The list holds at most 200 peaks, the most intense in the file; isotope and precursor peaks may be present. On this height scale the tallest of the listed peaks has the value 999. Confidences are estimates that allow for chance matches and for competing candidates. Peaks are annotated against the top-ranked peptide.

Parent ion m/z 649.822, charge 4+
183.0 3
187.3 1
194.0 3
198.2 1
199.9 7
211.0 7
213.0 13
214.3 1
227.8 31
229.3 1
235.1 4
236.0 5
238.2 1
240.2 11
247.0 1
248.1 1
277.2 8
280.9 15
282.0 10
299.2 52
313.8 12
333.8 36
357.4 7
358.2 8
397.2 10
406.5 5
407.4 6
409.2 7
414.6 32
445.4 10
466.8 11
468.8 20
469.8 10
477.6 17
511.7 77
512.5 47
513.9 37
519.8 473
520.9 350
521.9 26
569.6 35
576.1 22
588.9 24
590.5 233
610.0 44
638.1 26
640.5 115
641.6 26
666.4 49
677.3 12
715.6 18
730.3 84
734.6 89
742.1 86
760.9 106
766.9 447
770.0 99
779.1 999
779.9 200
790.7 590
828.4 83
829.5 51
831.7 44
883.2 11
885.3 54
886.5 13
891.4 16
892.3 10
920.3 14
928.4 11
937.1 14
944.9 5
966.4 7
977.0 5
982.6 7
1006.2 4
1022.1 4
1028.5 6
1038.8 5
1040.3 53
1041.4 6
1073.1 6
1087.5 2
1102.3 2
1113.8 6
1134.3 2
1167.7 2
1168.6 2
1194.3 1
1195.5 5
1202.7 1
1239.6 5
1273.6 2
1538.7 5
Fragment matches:
666.4 → y5
333.8 → y5(2+)
730.3 → y14(2+)
779.1 → y15(2+) +P
519.8 → y15(3+)
885.3 → y17(2+) +PD
590.5 → y17(3+)
734.6 → y21(3+)
766.9 → y22(3+) +P
790.7 → y23(3+) +A
299.2 → b3 +NLA
828.4 → b8
414.6 → b8(2+)
1040.3 → b10 +PD
770.0 → y15-18(2+)
760.9 → y22-18(3+)
1041.4 → b10+i
Top candidate: NLAPHHASPDPPAPPASASDPHREK, very likely
Modified residues: none | Chemical formula: C112H170N36O36 | Theoretical neutral mass: 2595.2578 Da | Share of listed intensity explained: 68% | Bond coverage: 7 of 24 | Protein match: Nuclear receptor corepressor 2 (NCOR2, Q9Y618) | Residues: 1998-2022 | Organism: Homo sapiens

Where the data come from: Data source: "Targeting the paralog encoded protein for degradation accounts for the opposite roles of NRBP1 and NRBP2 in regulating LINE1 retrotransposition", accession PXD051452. Organism(s): Homo sapiens. Recorded for this sample: strain: MCF-7; material: cells; extract: immunoprecipitate, in-gel trypsin digest. Proteins were proteolysed with trypsin. Fragment m/z values are accurate only to about 0.5.